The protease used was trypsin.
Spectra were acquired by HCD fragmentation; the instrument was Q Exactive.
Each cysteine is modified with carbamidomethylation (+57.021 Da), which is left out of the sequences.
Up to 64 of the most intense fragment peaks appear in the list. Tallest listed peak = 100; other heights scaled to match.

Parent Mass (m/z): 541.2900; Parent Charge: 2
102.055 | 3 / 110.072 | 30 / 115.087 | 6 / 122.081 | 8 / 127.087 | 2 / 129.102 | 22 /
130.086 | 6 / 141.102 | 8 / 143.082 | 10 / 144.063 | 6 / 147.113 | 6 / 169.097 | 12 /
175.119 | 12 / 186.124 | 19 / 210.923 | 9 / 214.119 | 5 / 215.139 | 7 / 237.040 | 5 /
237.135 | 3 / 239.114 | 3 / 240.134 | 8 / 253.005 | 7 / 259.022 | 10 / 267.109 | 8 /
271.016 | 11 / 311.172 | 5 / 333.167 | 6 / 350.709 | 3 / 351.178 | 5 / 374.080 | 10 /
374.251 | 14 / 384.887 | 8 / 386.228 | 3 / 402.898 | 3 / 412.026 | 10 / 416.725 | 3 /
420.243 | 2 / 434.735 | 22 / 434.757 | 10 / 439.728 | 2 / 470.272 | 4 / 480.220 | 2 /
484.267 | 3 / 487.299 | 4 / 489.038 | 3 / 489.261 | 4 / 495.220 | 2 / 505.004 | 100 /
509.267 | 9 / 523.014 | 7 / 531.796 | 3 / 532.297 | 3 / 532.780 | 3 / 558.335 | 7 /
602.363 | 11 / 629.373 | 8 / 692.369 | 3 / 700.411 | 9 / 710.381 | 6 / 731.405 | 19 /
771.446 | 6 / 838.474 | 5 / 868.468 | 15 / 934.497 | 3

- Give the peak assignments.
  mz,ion
175.119,y1+ +R
374.251,y3+ +KA
602.363,y5+ +ID
731.405,y6+ +E
868.468,y7+ +H
434.735,y7++
484.267,y8++ +V
214.119,b2+ +NV
351.178,b3+ +H
480.220,b4+ +E
333.167,b3-H2O+
186.124,a2+
532.780,precursor-NH3++
495.220,internal HEID
102.055,imm. E
110.072,imm. H

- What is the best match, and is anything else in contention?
  NVHEIDKAR
Estimated probability: 0.99

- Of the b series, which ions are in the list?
  b2, b3 and b4.

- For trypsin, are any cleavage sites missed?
  Yes; the enzyme missed 1, after K7.

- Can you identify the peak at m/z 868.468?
  m/z 868.468 corresponds to y7+, i.e. the last 7 residues (HEIDKAR), charge 1+.